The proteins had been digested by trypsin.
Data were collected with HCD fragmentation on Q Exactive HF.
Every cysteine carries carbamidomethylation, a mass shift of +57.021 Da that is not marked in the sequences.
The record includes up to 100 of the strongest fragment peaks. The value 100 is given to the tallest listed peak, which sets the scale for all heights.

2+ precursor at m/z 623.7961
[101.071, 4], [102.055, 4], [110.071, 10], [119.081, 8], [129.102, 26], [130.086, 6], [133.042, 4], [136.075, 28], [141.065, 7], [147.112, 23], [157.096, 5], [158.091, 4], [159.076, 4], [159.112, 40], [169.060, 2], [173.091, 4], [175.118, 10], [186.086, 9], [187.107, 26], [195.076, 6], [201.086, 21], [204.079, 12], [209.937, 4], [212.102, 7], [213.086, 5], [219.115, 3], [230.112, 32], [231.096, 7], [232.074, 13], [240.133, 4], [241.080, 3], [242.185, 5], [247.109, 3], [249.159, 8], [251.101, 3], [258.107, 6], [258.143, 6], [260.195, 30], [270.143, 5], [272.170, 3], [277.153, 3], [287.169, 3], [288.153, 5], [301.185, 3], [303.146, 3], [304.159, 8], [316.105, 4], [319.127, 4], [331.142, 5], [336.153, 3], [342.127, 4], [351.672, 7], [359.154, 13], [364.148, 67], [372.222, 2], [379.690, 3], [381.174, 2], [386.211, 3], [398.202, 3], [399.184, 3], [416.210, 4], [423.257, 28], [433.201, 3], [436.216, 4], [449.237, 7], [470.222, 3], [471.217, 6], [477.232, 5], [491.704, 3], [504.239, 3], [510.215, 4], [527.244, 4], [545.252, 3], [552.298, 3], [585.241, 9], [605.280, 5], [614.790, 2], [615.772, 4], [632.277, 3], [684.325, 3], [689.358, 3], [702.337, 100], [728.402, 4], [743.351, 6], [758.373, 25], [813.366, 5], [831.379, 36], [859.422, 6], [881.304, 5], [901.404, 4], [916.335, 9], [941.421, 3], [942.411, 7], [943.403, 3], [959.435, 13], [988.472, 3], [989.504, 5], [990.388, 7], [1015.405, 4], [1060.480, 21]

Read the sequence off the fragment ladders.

With m/z 623.7961 and charge 2+, the precursor has a neutral mass of 1245.578 Da.

For the y series, read from the C-terminus and start from water plus a proton (19.018):
y1 175.118: +156.100 = R
y2 304.159: +129.041 = E
y3 433.201: +129.042 = E
y4 504.239: +71.038 = A
y5 605.280: +101.041 = T
y6 702.337: +97.057 = P
y7 831.379: +129.042 = E
y8 959.435: +128.056 = Q
y9 1060.480: +101.045 = T
Spacing between the final y ion and MH+: 186.10 = perhaps S + V (order unknown)

Series: b; read from: N-terminus; start: a proton (1.007):
b2 187.107: +186.100 = perhaps S + V (order unknown)
b3 288.153: +101.046 = T
b4 416.210: +128.057 = Q
b5 545.252: +129.042 = E
b7 743.351: +198.099 = perhaps P + T (order unknown)

Result: <186.100>TQEPTAEER, incomplete where a mass is shown.

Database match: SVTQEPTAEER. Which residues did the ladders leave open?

186.100 = SV (calculated 186.100)
Peptide mass: 1245.584 Da (calculated).

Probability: 0.99
Peak assignments:
* 101.071 = Imm-Q
* 102.055 = Imm-E
* 158.091 = y1-NH3
* 159.112 = a2
* 175.118 = y1
* 187.107 = b2
* 270.143 = b3-H2O
* 288.153 = b3
* 303.146 = y5++
* 304.159 = y2
* 351.672 = y6++
* 359.154 = int(TQE)
* 398.202 = b4-H2O
* 399.184 = b4-NH3
* 416.210 = b4
* 433.201 = y3
* 471.217 = y8-H2O++
* 504.239 = y4
* 527.244 = b5-H2O
* 545.252 = b5
* 605.280 = y5
* 614.790 = p-H2O++
* 684.325 = y6-H2O
* 702.337 = y6
* 743.351 = b7
* 813.366 = y7-H2O
* 831.379 = y7
* 941.421 = y8-H2O
* 942.411 = y8-NH3
* 959.435 = y8
* 1060.480 = y9